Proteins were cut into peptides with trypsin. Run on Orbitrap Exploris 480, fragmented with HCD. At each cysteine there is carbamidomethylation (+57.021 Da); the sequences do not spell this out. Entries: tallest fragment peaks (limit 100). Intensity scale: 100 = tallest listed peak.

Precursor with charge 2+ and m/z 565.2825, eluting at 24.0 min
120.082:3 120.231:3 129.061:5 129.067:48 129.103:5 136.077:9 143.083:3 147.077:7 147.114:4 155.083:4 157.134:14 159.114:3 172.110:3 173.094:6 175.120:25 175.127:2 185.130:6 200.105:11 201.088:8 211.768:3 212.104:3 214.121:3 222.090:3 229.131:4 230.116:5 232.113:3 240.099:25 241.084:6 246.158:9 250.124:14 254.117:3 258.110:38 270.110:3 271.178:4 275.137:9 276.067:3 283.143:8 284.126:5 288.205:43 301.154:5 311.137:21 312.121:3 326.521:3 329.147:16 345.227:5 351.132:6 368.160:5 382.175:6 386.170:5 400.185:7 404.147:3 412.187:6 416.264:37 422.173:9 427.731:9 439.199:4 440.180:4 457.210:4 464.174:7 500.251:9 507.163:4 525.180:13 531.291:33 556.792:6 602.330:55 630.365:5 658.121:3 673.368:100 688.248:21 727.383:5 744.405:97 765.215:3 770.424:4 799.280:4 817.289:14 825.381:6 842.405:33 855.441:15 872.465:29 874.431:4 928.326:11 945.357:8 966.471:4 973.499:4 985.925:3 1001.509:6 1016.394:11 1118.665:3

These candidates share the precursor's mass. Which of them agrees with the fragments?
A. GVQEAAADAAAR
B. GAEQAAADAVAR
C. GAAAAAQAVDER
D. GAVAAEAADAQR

Option B, GAEQAAADAVAR. Matching the b and y ions to the spectrum gives 2 for A, 14 for B, 4 for C and 3 for D.

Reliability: high
Fragment annotation:
129.07	b(2)
143.08	int. AA
172.11	int. QA-CO
173.09	int. AE-CO
175.12	y(1)
200.11	int. QA
201.09	int. AE
214.12	int. AAA
229.13	y(2)-NH3
230.12	a(3)
240.10	b(3)-H2O
246.16	y(2)
258.11	b(3)
311.14	int. AEQ-H2O
329.15	int. AEQ
345.23	y(3)
368.16	b(4)-H2O
386.17	b(4)
400.19	int. AEQA
416.26	y(4)
427.73	y(9)-H2O²⁺
439.20	b(5)-H2O
440.18	b(5)-NH3
457.21	b(5)
531.29	y(5)
602.33	y(6)
673.37	y(7)
727.38	y(8)-NH3
744.41	y(8)
855.44	y(9)-NH3
872.47	y(9)
1001.51	y(10)